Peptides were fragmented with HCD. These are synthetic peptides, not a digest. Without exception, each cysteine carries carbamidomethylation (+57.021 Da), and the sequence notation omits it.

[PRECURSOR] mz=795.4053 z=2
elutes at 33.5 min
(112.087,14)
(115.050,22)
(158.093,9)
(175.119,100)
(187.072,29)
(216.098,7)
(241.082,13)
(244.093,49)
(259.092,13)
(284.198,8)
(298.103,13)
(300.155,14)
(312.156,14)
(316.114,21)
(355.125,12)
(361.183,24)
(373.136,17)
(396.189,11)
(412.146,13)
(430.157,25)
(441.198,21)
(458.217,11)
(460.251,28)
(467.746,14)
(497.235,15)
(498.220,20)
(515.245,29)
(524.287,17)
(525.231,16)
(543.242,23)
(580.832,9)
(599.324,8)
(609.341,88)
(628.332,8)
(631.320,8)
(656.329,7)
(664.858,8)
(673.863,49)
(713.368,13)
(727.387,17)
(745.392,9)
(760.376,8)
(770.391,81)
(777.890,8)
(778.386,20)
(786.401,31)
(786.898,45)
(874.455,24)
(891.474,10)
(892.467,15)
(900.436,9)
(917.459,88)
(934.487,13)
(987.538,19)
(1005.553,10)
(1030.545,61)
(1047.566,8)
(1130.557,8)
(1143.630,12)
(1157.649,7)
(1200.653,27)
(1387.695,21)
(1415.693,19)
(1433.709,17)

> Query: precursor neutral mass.
1588.796 Da, the result of (m/z minus 1.00728) times 2.

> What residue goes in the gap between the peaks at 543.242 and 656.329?
A difference of 113.087 is observed; it matches leucine or isoleucine (L/I), residue mass 113.084.

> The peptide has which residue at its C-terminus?
Arginine, symbol R.

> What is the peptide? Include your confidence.
GGEEGLLFGNRVGER (99%)

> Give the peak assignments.
175.119 = y1 | 361.183 = y3 | 460.251 = y4 | 934.487 = y8 | 467.746 = y8²⁺ | 1047.566 = y9 | 524.287 = y9²⁺ | 580.832 = y10²⁺ | 609.341 = y11²⁺ | 673.863 = y12²⁺ | 115.050 = b2 | 244.093 = b3 | 373.136 = b4 | 430.157 = b5 | 543.242 = b6 | 656.329 = b7 | 1130.557 = b11 | 1415.693 = b14 | 158.093 = y1-NH3 | 599.324 = y5-NH3 | 713.368 = y6-NH3 | 770.391 = y7-NH3 | 917.459 = y8-NH3 | 1030.545 = y9-NH3 | 1143.630 = y10-NH3 | 1200.653 = y11-NH3 | 664.858 = y12-H2O²⁺ | 355.125 = b4-H2O | 412.146 = b5-H2O | 525.231 = b6-H2O | 216.098 = a3 | 515.245 = a6 | 628.332 = a7 | 1387.695 = a14 | 786.401 = prec-H2O²⁺ | 786.898 = prec-NH3²⁺ | 187.072 = GE internal | 241.082 = EE-H2O internal | 259.092 = EE internal | 284.198 = GLL internal | 298.103 = GEE-H2O internal | 300.155 = EGL internal | 316.114 = GEE internal | 112.087 = immonium R-NH3

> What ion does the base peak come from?
The identity of the m/z 175.119 peak is y1: the last residue (R), charge 1+.

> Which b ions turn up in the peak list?
b2, b3, b4, b5, b6, b7, b11 and b14.

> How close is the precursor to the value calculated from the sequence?
The m/z should be 795.4052 in theory, so the error is +0.2 ppm.

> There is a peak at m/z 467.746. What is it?
That peak, m/z 467.746, is y8²⁺: the last 8 residues (FGNRVGER), charge 2+.